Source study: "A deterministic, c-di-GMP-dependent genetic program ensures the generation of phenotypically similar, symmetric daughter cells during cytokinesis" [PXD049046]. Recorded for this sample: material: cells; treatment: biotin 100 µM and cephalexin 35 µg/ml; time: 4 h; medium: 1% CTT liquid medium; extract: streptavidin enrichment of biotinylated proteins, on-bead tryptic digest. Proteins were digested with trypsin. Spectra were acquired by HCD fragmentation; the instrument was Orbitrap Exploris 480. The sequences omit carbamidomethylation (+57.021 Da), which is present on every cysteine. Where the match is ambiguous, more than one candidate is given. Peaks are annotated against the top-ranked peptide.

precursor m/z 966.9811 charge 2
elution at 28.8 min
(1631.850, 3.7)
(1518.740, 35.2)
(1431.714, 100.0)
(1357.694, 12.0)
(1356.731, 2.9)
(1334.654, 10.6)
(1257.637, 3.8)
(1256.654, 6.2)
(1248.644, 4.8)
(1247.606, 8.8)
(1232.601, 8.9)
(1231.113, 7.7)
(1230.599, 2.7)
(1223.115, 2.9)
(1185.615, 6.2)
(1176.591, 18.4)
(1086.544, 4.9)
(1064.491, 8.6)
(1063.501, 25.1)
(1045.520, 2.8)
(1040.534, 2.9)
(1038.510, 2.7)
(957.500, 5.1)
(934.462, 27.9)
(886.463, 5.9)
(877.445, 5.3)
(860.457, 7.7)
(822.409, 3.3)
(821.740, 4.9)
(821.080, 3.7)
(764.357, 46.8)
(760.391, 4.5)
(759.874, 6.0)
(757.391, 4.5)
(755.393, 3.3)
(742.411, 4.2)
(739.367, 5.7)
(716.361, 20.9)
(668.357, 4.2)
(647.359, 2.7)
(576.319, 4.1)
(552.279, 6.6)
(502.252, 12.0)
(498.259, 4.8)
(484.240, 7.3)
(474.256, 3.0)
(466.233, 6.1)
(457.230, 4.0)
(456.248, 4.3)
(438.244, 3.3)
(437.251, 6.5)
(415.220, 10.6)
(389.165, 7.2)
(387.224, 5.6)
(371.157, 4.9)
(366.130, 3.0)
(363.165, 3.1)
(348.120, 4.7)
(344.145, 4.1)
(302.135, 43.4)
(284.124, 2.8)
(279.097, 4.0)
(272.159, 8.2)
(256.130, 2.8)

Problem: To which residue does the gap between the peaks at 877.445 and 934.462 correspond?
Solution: They sit 57.017 apart, and that matches glycine (G) (residue mass 57.021).

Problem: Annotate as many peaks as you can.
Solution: 256.130: int PSA, 272.159: int ALS, 279.097: int DY, 284.124: b3-18, 302.135: b3, 387.224: a4, 415.220: b4, 437.251: y3, 474.256: a5, 484.240: b5-18, 498.259: int PSALE, 502.252: b5, 552.279: y4, 716.361: y13^2+, 739.367: b8-18, 759.874: y14^2+, 764.357: y6, 877.445: y7, 934.462: y8, 1038.510: b11-18, 1063.501: y9, 1176.591: y10, 1230.599: y11-17, 1248.644: b13-18, 1334.654: y12, 1431.714: y13, 1518.740: y14, 1631.850: y15

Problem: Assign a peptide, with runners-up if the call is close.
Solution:
  TEALSPSALEGLPDDYVR (almost certain, 99%)

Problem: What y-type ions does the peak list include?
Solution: y3, y4, y6, y7, y8, y9, y10, y12, y13, y14 and y15.

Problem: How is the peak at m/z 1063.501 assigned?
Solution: The signal at m/z 1063.501 is annotated y9: the last 9 residues (EGLPDDYVR), charge 1+.

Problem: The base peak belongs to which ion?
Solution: m/z 1431.714 is labelled y13, which refers to the last 13 residues (PSALEGLPDDYVR), charge 1+.

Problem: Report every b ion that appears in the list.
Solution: b3, b4 and b5.